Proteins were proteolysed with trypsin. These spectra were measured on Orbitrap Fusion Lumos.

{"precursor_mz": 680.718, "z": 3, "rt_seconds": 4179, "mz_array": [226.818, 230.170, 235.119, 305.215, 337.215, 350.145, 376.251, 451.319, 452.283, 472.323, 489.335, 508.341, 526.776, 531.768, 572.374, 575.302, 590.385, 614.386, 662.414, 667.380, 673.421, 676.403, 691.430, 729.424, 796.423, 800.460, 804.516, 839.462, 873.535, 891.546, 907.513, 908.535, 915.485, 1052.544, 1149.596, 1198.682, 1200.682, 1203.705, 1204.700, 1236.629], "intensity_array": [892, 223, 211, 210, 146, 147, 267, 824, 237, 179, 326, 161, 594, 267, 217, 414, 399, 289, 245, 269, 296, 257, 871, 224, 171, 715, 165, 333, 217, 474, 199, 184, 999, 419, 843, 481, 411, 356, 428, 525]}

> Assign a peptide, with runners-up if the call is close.
(+304.21)-ALTTISPHDAQELIAR
P(correct): 99%
Alternatives: none found

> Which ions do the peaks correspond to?
int. PH (235.119) | whole tag (305.215) | int. PHD (350.145) | b1 (376.251) | y4 (472.323) | b2 (489.335) | y9^2 (526.776) | b3-18 (572.374) | y10^2 (575.302) | b3 (590.385) | b4-18 (673.421) | b4 (691.430) | y6 (729.424) | y7 (800.460) | b5 (804.516) | b6-18 (873.535) | b6 (891.546) | y8 (915.485) | y9 (1052.544) | y10 (1149.596) | y11 (1236.629)

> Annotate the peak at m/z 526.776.
mz=526.776; ion=y9^2; description=the last 9 residues (HDAQELIAR), charge 2+

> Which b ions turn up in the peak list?
b1, b2, b3, b4, b5 and b6.

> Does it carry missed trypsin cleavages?
No missed sites.